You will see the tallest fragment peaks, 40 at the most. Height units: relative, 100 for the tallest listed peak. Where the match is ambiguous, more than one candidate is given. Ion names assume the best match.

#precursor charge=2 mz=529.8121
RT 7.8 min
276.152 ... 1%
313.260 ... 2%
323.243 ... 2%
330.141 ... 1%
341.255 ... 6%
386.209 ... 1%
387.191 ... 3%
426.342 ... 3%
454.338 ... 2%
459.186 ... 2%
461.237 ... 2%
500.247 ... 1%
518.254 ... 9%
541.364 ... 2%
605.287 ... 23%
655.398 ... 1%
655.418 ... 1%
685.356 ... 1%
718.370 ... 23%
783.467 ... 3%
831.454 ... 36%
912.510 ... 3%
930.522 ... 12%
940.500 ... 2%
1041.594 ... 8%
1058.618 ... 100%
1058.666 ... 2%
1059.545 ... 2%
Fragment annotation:
276.15 y2 +EK
461.24 y4 +GQ
518.25 y5 +G
605.29 y6 +S
718.37 y7 +L
831.45 y8 +I
930.52 y9 +V
341.26 b3 +KVI
454.34 b4 +L
541.36 b5 +S
655.42 b7 +GG
783.47 b8 +Q
912.51 b9 +E
387.19 y3-NH3
500.25 y5-H2O
323.24 b3-H2O
313.26 a3
426.34 a4
1058.62 parent
330.14 internal-SGGQ
Best match: KVILSGGQEK
Confidence: high
PTMs: none; Precursor mass error: -3.3 ppm; Species: Akkermansia muciniphila; Observed mass: 1057.610 Da; Stretches of unproven order: none

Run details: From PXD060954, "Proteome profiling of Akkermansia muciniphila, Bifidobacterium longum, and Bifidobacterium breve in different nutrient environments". Origin (species): Akkermansia muciniphila ATCC BAA-835. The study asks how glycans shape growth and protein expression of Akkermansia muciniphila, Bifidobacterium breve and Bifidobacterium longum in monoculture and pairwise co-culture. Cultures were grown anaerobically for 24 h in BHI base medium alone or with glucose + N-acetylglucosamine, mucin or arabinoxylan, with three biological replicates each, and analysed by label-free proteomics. Recorded for this sample: strain: ATCC BAA-835; treatment: monoculture; medium: BHI base medium; material: cell pellet; time: 24 h. The peptides come from proteins digested with trypsin. Spectrometer: timsTOF Pro.